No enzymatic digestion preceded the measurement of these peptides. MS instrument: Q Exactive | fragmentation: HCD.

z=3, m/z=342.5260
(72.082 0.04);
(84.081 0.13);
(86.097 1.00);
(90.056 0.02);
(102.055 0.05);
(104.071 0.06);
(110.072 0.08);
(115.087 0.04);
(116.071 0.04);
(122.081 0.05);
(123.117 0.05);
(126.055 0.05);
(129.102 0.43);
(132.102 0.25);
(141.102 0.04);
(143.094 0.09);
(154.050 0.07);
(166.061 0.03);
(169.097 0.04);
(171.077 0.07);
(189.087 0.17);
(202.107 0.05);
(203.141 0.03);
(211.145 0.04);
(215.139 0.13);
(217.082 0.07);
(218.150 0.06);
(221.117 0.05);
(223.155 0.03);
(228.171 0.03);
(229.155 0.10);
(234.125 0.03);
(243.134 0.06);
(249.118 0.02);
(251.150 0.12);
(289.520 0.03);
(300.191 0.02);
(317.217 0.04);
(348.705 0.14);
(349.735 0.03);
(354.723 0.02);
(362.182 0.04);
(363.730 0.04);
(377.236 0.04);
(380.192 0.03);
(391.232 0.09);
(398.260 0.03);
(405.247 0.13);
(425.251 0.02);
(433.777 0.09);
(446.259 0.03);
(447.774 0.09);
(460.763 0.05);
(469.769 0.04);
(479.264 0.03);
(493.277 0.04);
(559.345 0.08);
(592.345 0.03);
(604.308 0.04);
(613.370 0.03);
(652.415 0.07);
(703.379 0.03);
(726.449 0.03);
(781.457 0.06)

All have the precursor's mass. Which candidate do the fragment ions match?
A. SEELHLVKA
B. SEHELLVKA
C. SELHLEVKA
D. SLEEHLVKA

C: SELHLEVKA.

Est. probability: 99%
Marked peaks: 72.082 = imm. V, 84.081 = imm. K-NH3, 86.097 = imm. L/I, 90.056 = y1, 102.055 = imm. E, 110.072 = imm. H, 189.087 = a2, 217.082 = b2, 218.150 = y2, 300.191 = y3-NH3, 317.217 = y3, 348.705 = y6++, 362.182 = internal-ELH-H2O, 380.192 = internal-ELH, 405.247 = y7++, 446.259 = y4, 460.763 = y8-H2O++, 469.769 = y8++, 479.264 = internal-HLEV, 493.277 = internal-ELHL, 559.345 = y5